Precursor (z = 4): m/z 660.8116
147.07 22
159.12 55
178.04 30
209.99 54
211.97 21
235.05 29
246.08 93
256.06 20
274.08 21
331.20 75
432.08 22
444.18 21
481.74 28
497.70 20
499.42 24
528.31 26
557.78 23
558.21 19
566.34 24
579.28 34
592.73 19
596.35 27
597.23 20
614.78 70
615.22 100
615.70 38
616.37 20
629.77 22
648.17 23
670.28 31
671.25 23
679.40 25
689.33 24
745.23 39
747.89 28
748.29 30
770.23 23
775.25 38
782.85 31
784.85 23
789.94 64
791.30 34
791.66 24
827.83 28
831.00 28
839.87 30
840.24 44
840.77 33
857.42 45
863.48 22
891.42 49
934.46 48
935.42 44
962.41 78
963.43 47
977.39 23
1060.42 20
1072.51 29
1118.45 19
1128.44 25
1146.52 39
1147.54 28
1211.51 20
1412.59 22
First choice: C[Carbamidomethyl]IC[Carbamidomethyl]RPGFAPSHEPHHC[Carbamidomethyl]TPARPR (0.99)
Mods: carbamidomethylation on C1, carbamidomethylation on C3 and carbamidomethylation on C16
Monoisotopic mass: 2639.2169 Da
Precursor error: +0.2 ppm
Bond coverage: 11 of 21
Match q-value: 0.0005
Measured neutral mass: 2639.217 Da
Order not shown by the fragments: C1-I2, C3-F7, H11-E12, C16-T17, A19-R22
Matched peaks: {"246.08": "a2", "256.06": "b2-18", "274.08": "b2", "481.74": "b8^2", "497.70": "y8^2", "499.42": "y4", "566.34": "y9^2", "596.35": "y5", "614.78": "y10^2", "670.28": "b5-17 or y11-18^2", "679.40": "y11^2 or y6-18", "748.29": "y12^2", "789.94": "y20^3", "791.30": "y13^2", "831.00": "y14-18^2", "840.24": "y14^2", "857.42": "y7", "863.48": "a7", "891.42": "b7", "962.41": "b8", "963.43": "b8+i", "977.39": "y17^2 or y8-17", "1118.45": "a10", "1128.44": "b10-18", "1146.52": "b10", "1147.54": "b10+i", "1211.51": "y10-17", "1412.59": "b12"}

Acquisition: Proteolysis was carried out with trypsin. Method used for fragmentation: HCD. Expect fragment mass errors of up to 0.5 m/z.